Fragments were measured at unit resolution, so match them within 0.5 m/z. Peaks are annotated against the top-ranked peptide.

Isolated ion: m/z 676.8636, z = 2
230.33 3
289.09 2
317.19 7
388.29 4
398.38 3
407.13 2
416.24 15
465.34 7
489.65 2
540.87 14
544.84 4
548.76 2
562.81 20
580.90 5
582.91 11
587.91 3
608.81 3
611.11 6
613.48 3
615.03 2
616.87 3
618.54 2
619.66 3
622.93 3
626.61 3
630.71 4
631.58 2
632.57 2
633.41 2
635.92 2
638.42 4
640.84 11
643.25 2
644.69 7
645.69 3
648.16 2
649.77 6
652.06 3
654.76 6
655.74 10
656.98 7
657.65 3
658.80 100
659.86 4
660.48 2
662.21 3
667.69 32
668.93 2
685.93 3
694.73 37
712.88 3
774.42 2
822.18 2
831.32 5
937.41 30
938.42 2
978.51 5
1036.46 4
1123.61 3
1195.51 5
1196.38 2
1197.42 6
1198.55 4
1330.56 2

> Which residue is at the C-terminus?
Arginine [R].

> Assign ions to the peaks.
937.41 is y8 | 1036.46 is y9 +V | 317.19 is b1 +[+229.1629]-S | 416.24 is b2 +V | 774.42 is b5 +PC[+57.0215]T | 831.32 is b6 +G | 978.51 is b7 +F | 289.09 is a1 | 388.29 is a2 | 667.69 is precursor-H2O 2+ | 938.42 is y8 iso1

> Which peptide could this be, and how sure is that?
[+229.1629]-SVPC[+57.0215]TGFLSR
Reliability: 99%

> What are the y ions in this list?
y8 and y9.

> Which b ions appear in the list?
b1, b2, b5, b6 and b7.

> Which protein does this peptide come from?
Long-chain-fatty-acid--CoA ligase 3 (FAA3, P39002), residues 400 to 409.